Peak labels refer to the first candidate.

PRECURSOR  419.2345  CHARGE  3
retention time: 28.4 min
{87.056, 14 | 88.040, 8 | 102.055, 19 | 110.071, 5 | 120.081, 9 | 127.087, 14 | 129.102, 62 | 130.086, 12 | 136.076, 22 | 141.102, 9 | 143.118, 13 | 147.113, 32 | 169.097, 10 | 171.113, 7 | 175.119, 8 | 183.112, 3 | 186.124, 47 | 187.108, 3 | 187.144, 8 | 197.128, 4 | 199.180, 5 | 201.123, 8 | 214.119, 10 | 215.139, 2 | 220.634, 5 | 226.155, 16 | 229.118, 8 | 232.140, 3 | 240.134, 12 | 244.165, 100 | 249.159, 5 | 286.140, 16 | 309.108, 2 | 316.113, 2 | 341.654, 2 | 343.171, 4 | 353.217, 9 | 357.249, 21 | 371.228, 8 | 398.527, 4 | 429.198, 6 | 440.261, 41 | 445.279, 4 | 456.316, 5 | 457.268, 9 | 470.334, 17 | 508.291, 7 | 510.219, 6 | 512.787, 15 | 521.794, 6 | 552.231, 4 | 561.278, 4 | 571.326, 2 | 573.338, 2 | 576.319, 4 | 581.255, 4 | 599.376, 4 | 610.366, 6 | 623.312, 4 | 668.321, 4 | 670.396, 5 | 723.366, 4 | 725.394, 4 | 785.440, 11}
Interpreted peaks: y1+ at 147.113; y2+ at 244.165; y3+ at 357.249; y4+ at 470.334; y5+ at 599.376; y7+ at 785.440; y8++ at 457.268; y9++ at 521.794; y10++ at 571.326; b2+ at 214.119; y1-H2O+ at 129.102; y1-NH3+ at 130.086; y2-H2O+ at 226.155; y9-H2O++ at 512.787; a1+ at 87.056; a2+ at 186.124; int(VE-CO) at 201.123; int(VE) at 229.118; int(DAE) at 316.113; int(DAEL) at 429.198; imm(D) at 88.040; imm(E) at 102.055
Top hit: NVEKDAELLPK
Probability: 99%
Other candidates: none
Formula: C55H94N14O19 | Monoisotopic mass: 1254.6820 Da | Mass error: -0.2 ppm | Bond coverage: 9 of 10 | Measured neutral mass: 1254.682 Da

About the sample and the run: Protease for the digest: trypsin.